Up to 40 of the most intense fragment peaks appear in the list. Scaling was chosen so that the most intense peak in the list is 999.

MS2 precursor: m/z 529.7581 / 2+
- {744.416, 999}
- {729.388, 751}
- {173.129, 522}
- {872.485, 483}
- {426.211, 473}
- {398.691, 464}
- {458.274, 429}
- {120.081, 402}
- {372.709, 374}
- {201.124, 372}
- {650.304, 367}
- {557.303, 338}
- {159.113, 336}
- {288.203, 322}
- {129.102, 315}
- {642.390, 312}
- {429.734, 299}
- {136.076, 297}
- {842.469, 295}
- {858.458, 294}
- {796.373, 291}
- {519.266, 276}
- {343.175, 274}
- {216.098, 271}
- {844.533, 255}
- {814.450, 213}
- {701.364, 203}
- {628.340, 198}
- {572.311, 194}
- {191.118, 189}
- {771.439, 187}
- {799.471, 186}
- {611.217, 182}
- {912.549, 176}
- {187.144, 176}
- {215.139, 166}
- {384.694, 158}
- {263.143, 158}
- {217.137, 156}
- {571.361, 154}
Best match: (pyro)-QQYKHQML (30%)
Fragment matches:
136.076: Y immonium
263.143: y2
398.691: b6²⁺
650.304: b5-H2O
796.373: b6
Probably co-isolated: SVTEAIPVSR, 2+, precursor 529.80. Ions: y4 458.274, y5 571.361, y6 642.390, y7 771.439, y8 872.485

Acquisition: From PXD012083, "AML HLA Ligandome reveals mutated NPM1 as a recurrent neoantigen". The sample derives from Homo sapiens. Experimental condition: clinical group: acute myeloid leukemia; extract: HLA-bound peptides (immunoprecipitation). Digestion: none; peptides measured without protease treatment. The data were collected using HCD fragmentation.